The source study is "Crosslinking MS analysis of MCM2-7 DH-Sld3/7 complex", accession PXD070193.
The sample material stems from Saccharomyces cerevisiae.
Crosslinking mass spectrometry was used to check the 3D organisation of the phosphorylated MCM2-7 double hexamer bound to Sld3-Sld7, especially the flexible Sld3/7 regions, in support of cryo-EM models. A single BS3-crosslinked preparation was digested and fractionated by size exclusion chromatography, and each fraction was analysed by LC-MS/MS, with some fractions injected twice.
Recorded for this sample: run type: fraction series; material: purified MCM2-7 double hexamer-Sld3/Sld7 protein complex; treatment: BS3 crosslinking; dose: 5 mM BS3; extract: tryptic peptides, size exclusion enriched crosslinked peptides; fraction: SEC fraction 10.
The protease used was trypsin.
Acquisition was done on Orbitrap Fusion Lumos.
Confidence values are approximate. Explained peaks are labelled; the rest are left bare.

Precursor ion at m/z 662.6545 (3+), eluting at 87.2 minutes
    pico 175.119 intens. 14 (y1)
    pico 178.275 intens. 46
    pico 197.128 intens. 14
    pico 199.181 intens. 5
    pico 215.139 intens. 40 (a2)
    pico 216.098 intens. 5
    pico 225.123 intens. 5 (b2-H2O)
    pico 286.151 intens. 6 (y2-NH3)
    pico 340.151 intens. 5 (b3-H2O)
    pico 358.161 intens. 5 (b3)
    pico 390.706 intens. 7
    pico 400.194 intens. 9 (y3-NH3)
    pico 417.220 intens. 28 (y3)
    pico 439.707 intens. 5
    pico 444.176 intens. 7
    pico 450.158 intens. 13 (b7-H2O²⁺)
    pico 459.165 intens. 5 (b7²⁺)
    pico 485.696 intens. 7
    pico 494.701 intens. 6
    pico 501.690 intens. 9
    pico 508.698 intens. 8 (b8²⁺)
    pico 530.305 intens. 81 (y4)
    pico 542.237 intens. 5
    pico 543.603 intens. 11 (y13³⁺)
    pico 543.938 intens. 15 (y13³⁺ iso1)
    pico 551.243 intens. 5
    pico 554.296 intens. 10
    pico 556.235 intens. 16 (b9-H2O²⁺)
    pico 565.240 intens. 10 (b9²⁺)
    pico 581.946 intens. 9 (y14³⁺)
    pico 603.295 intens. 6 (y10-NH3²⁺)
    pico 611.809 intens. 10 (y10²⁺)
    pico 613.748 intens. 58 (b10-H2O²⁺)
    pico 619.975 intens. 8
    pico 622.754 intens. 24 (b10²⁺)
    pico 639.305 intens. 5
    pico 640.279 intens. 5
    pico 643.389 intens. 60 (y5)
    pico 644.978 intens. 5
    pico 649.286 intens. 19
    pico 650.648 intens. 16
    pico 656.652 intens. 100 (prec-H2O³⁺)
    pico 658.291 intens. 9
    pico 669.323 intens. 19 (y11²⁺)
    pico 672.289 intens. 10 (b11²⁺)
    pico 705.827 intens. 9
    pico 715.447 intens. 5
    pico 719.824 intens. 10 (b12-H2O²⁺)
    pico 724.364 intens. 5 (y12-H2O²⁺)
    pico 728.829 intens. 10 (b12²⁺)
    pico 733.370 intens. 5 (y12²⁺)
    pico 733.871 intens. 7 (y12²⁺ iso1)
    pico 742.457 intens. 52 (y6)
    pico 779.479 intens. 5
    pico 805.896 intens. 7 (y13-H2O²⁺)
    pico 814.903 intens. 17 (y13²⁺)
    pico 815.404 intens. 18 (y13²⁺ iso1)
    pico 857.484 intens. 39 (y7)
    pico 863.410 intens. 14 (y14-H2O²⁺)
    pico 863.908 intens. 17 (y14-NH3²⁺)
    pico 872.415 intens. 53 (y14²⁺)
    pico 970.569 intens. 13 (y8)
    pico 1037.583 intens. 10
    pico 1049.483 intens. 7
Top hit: EIDYKDDVLDVILNQR plus a calcium ion in place of two protons (+37.947 Da), site not determined (0.90)
From protein: DNA replication licensing factor MCM7 (MCM7, P38132)
Protein positions: 131-146
Precursor neutral mass: 1984.942 Da